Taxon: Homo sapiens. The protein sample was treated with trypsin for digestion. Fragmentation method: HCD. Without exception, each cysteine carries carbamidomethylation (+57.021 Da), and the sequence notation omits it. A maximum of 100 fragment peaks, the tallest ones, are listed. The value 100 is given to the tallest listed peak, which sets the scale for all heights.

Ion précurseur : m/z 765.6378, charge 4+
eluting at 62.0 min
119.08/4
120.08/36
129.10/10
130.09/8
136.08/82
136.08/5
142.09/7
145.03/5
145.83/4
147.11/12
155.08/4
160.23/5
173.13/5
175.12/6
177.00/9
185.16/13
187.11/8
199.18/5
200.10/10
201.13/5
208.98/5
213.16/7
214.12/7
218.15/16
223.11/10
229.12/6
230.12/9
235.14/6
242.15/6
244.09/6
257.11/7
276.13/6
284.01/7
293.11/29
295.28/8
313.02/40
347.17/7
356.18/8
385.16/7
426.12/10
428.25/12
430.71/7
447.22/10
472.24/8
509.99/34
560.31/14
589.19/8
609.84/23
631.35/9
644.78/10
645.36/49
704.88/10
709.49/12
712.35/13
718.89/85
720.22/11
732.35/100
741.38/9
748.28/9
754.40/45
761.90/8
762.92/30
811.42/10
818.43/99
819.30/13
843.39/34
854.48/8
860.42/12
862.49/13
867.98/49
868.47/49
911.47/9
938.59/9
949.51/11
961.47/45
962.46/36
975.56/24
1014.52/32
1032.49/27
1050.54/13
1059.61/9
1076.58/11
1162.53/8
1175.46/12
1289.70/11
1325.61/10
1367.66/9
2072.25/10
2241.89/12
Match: LVYVHHLLGEGAFAQVYEATQGDLNDAK isolated at M+1 - 0.90
Modifications: none
Calculated mass: 3057.5196 Da
Cleavages seen: 18 of 27
Protein match: Mitotic checkpoint serine/threonine-protein kinase BUB1 (BUB1, O43683)
Protein positions: 786-813
Neutral mass: 3058.522 Da (M+1 peak)
Order taken from the database: L1-V2, Y3-L7, G9-G11, G22-D23, N25-D26
Fragment matches: 120.08 is immonium F, 129.10 is y1-H2O, 130.09 is y1-NH3, 136.08 is immonium Y, 147.11 is y1, 185.16 is a2, 200.10 is AQ internal, 201.13 is y2-NH3, 213.16 is b2, 218.15 is y2, 229.12 is DL internal, 230.12 is TQ internal, 244.09 is GEG internal, 276.13 is GAF internal, 293.11 is YE internal, 347.17 is FAQ internal, 430.71 is y8 2+, 447.22 is y4, 560.31 is y5, 609.84 is b11 2+, 645.36 is b12 2+, 712.35 is y13 2+, 718.89 is b13 2+, 732.35 is y7, 754.40 is b14 2+, 818.43 is b15 2+, 843.39 is y8-NH3, 860.42 is y8, 862.49 is b7, 867.98 is b16 2+, 949.51 is b17 2+, 961.47 is y9, 975.56 is b8, 1032.49 is y10, 1289.70 is b12